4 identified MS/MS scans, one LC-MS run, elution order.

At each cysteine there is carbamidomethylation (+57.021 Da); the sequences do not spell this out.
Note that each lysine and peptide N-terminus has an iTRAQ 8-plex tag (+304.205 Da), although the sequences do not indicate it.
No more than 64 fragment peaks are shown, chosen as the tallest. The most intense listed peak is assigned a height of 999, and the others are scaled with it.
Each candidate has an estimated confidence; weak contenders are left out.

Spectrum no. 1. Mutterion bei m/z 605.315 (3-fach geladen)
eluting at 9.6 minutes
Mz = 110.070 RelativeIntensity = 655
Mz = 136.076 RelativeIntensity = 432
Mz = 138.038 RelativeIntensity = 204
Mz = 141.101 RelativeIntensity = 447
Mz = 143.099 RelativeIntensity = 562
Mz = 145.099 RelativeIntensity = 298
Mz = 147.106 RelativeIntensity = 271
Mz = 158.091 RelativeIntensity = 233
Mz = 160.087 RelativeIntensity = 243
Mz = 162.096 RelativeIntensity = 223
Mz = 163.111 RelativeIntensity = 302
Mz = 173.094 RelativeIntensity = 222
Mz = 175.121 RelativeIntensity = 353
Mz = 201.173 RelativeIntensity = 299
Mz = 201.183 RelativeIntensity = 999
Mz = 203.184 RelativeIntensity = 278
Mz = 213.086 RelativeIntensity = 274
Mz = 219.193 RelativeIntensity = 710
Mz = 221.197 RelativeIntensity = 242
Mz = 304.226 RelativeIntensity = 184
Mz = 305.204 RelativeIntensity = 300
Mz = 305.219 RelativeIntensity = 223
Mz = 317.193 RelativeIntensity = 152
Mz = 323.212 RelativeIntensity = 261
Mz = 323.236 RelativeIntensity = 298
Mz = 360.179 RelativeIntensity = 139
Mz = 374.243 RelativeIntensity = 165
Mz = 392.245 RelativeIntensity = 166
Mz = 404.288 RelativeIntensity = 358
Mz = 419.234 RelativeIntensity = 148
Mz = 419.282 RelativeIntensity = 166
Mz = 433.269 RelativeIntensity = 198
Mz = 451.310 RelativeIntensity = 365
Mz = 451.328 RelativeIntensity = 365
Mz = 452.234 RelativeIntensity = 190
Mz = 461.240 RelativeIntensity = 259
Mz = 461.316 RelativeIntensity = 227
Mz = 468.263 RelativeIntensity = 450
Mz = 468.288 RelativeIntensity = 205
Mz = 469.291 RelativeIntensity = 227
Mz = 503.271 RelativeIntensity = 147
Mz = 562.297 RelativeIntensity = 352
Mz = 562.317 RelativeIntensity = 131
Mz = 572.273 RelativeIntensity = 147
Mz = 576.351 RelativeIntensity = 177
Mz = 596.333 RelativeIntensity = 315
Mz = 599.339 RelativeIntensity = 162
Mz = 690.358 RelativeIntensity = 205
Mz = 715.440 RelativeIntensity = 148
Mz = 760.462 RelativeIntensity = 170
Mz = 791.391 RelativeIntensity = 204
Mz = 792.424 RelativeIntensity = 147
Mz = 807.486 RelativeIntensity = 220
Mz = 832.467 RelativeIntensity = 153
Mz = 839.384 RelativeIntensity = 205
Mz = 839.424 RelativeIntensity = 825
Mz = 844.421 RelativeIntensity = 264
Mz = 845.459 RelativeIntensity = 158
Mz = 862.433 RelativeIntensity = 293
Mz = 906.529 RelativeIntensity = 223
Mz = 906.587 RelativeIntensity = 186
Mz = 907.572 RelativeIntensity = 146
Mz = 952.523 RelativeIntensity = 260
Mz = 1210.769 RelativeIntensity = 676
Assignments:
y1 +R: 175.121
y3 +AA: 317.193
y5 +SG: 461.240
y6 +T: 562.297
y7 +Q: 690.358
y8 +T: 791.391
y9 +A: 862.433
b2 +YQ: 596.333
b4 +QD: 839.424
y1-NH3: 158.091
y9-H2O: 844.421
imm(Y): 136.076
First choice: YQQDLATQTSGAAR
ID confidence: high, 98%
Share of listed intensity explained: 21%
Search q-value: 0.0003

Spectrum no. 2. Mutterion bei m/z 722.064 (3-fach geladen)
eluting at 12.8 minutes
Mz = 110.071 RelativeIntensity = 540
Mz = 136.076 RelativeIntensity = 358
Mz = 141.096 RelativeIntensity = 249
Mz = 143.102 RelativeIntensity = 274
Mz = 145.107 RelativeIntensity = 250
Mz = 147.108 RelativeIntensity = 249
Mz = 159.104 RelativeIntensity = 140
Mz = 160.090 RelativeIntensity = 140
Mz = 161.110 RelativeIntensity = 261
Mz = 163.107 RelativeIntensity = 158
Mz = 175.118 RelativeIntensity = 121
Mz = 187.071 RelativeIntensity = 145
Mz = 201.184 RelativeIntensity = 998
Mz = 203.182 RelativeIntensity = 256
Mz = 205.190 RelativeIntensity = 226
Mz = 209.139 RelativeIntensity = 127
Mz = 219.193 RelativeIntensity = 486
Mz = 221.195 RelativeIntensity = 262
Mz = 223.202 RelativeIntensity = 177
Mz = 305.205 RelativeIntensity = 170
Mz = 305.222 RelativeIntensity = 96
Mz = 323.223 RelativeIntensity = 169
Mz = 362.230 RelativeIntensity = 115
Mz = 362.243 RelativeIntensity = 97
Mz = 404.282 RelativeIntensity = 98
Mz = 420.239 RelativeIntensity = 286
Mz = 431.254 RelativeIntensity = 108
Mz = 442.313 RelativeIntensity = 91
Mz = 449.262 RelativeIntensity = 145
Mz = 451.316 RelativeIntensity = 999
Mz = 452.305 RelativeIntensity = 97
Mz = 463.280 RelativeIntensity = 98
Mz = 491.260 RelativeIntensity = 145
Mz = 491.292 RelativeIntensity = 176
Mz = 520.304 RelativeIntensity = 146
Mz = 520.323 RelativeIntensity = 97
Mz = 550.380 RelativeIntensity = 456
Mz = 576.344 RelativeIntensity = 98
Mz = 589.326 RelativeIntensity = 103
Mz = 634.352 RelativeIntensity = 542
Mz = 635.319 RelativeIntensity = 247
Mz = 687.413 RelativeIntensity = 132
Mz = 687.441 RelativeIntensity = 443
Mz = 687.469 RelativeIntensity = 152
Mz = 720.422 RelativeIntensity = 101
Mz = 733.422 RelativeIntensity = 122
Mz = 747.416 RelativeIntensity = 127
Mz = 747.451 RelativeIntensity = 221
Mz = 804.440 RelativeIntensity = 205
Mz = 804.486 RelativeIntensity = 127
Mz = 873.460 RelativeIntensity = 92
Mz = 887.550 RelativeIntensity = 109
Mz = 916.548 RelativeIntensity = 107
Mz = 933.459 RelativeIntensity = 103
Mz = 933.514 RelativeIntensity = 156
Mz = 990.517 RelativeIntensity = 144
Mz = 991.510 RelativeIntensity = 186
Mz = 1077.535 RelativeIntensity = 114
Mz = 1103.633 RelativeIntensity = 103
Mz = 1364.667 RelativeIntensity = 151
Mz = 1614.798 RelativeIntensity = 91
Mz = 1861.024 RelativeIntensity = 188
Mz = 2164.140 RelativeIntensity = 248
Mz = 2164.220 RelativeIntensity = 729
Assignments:
y1 +K: 451.316
y2 +V: 550.380
y3 +H: 687.441
y5 +SL: 887.550
y7 +SE: 1103.633
b1 +G: 362.230
b2 +S: 449.262
b3 +A: 520.304
b4 +N: 634.352
b5 +L: 747.416
b6 +G: 804.440
b8 +EG: 990.517
b12: 1364.667
b14 +LH: 1614.798
b2-H2O: 431.254
imm(H): 110.071
First choice: GSANLGEGASESLHVK
ID confidence: high, 99%
Share of listed intensity explained: 31%
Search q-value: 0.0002

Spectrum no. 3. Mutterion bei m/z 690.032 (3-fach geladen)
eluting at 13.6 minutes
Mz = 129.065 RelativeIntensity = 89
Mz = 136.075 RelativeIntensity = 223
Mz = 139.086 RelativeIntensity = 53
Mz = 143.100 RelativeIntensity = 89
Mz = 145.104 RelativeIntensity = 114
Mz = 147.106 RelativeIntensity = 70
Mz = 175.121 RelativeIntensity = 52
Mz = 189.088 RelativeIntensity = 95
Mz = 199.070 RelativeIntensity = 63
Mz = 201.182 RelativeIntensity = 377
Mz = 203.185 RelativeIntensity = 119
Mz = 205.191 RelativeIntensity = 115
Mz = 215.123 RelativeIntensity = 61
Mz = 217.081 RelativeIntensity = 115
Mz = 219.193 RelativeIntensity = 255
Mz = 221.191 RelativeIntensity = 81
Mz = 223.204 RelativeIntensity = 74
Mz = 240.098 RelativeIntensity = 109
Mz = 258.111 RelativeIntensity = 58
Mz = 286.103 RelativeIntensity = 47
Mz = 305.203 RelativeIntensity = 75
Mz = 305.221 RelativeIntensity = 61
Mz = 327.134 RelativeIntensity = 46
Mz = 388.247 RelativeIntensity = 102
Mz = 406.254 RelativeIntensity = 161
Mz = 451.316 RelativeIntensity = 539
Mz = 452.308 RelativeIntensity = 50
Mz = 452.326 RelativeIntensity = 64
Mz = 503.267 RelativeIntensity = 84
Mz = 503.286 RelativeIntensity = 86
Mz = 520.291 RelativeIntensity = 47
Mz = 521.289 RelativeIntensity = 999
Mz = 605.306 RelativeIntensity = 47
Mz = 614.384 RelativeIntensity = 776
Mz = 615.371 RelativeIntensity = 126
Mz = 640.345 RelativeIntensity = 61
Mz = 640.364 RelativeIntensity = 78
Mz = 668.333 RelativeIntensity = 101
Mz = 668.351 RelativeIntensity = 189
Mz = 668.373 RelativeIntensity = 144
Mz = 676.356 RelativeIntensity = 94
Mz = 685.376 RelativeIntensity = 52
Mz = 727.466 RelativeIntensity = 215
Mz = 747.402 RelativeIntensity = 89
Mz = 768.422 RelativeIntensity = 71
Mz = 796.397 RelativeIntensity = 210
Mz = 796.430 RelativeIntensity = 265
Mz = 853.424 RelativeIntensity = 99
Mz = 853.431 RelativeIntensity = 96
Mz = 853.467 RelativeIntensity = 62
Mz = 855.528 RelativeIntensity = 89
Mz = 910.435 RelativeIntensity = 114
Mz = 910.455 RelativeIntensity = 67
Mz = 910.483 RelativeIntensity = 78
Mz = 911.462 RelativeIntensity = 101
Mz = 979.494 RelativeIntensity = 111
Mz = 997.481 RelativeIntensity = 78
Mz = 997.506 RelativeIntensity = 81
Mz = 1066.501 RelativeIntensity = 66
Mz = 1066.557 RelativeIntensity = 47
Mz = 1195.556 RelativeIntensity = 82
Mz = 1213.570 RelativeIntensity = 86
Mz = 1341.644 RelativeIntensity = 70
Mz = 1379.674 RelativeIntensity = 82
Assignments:
y1 +K: 451.316
y2 +Y: 614.384
y3 +L: 727.466
y4 +Q: 855.528
b1 +T: 406.254
b2 +D: 521.289
b3 +F: 668.351
b4 +Q: 796.430
b5 +G: 853.431
b6 +G: 910.455
b7 +S: 997.481
b9 +SE: 1213.570
b10 +Q: 1341.644
b2-H2O: 503.286
b7-H2O: 979.494
b8-H2O: 1066.501
b9-H2O: 1195.556
a3: 640.364
a4: 768.422
SE-CO internal: 189.088
SE-H2O internal: 199.070
SE internal: 217.081
EQ-H2O internal: 240.098
EQ internal: 258.111
imm(Y): 136.075
First choice: TDFQGGSSEQLYK
ID confidence: high, 99%
Share of listed intensity explained: 56%
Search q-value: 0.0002

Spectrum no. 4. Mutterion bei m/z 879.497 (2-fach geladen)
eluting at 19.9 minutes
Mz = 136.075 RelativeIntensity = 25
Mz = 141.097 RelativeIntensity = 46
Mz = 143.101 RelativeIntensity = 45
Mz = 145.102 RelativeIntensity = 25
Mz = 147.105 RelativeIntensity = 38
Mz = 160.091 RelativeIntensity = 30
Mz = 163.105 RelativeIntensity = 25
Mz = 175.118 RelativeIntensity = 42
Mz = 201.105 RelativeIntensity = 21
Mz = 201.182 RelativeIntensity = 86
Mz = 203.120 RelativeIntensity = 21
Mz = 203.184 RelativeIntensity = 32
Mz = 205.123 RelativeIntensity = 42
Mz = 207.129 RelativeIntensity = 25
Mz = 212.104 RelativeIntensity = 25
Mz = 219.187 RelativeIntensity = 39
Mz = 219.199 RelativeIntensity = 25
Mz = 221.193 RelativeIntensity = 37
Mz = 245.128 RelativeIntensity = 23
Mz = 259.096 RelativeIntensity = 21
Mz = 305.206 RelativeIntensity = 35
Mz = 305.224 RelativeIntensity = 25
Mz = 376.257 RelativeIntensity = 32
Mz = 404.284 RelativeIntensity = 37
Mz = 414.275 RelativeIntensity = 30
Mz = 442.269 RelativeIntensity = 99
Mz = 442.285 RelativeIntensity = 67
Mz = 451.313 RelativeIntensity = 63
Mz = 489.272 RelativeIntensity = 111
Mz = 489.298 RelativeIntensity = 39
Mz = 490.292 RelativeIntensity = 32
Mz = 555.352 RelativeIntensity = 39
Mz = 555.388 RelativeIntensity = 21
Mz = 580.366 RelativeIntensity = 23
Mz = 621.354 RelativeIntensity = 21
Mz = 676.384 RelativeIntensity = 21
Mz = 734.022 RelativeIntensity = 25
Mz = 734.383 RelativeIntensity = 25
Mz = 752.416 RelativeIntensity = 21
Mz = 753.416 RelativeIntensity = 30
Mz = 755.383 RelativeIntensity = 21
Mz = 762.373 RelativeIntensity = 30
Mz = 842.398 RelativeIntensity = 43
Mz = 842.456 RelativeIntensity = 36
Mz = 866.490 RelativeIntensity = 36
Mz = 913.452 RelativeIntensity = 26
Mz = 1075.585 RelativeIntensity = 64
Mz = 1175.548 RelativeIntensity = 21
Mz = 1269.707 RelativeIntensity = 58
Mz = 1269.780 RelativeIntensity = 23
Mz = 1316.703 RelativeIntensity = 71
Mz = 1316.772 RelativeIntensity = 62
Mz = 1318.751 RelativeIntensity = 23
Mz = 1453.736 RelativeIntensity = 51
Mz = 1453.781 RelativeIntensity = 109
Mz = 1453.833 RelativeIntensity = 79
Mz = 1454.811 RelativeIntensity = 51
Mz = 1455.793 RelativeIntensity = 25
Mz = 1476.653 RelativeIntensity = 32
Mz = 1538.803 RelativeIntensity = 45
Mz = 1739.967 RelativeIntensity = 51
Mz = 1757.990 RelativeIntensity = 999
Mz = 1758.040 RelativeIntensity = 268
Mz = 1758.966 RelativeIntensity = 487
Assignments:
y1 +R: 175.118
y5: 489.272
y8 +SAD: 762.373
y11 +SIL: 1075.585
y13 +LQ: 1316.703
b1 +H: 442.269
b2 +L: 555.352
b9: 1269.707
y2-NH3: 245.128
b4-NH3: 753.416
b5-NH3: 866.490
a1: 414.275
First choice: HLQSILSADGGLSR
ID confidence: fairly high, 90%
Share of listed intensity explained: 15%
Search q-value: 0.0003
From protein: glycine--tRNA ligase (Ahy_A04g017085, A0A445D9W9)
Protein's organism: Arachis hypogaea

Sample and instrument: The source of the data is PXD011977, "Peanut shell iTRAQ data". Species sampled: Arachis hypogaea. Recorded for this sample: run type: fraction series; material: shell; extract: high-pH reversed-phase peptide fraction; itraq channels: mixed treatment conditions. Protein digestion was performed with trypsin. Analysis was carried out on TripleTOF 5600.